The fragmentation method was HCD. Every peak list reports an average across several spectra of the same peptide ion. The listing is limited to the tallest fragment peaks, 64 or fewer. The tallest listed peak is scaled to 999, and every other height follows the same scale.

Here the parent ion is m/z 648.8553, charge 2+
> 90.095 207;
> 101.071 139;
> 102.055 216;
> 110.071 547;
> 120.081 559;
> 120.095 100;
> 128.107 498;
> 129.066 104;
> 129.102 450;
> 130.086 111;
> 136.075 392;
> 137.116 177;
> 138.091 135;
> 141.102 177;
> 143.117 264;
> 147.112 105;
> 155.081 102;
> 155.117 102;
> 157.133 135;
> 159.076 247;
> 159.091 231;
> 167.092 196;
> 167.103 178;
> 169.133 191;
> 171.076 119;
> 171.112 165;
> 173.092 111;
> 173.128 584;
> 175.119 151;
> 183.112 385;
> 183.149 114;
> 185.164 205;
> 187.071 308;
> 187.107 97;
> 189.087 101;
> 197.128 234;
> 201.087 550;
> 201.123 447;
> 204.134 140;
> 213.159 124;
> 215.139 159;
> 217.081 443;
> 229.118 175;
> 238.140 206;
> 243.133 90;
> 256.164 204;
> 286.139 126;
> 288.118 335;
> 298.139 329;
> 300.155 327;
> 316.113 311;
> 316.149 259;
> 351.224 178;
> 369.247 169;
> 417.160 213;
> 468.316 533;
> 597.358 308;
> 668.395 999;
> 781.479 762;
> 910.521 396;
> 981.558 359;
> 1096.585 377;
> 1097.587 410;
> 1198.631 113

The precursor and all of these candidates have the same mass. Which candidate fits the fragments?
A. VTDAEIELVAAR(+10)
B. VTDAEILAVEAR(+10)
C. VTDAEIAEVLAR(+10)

Answer C: VTDAEIAEVLAR(+10). Totals of matched b and y ions: 8 for A, 8 for B and 11 for C.

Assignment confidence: 99%
Assigned peaks:
102.055 E immonium
173.128 a2
183.112 b2-H2O
201.123 b2
256.164 y2
288.118 int. TDA
298.139 b3-H2O
300.155 int. AEV
316.113 int. DAE
316.149 b3
369.247 y3
417.160 int. TDAE
468.316 y4
597.358 y5
668.395 y6
781.479 y7
910.521 y8
981.558 y9
1096.585 y10
1097.587 y10 isotope